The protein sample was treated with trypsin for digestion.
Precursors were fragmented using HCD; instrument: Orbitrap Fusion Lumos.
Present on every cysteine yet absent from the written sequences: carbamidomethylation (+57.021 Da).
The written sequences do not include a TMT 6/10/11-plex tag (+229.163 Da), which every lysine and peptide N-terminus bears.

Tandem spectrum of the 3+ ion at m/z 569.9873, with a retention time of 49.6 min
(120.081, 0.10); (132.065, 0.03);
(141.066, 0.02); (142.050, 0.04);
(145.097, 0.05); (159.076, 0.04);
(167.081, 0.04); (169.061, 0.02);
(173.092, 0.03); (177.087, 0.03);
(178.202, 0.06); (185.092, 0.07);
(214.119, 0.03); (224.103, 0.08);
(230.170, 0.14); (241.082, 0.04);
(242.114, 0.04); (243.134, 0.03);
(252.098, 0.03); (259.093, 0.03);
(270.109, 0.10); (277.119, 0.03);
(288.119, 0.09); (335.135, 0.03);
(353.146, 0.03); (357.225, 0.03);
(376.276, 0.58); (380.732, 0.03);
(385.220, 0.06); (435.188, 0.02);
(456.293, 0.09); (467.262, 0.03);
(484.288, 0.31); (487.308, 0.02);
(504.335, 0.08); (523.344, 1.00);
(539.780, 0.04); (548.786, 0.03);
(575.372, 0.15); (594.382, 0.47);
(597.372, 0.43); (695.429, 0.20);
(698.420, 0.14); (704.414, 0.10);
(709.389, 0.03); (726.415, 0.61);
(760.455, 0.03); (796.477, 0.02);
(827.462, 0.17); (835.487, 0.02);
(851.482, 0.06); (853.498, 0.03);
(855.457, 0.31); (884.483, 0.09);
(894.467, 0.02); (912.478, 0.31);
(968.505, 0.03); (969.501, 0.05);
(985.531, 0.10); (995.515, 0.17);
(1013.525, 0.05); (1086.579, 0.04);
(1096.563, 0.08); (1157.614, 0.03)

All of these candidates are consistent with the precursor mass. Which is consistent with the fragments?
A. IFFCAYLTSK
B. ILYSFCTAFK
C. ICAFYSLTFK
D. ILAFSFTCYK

Pick B, ILYSFCTAFK. Matched b and y ions stand at 1 for A, 7 for B, 2 for C and 1 for D.

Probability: 0.90
Interpreted peaks: 523.344 -> y_2 | 376.276 -> y_1 | 594.382 -> y_3 | 855.457 -> y_5 | 695.429 -> y_4 | 995.515 -> b_6-H2O | 230.170 -> intact tag | 120.081 -> imm. F | 1096.563 -> b_7-H2O | 1013.525 -> b_6 | 145.097 -> internal TA-CO | 853.498 -> b_5 | 173.092 -> internal TA | 835.487 -> b_5-H2O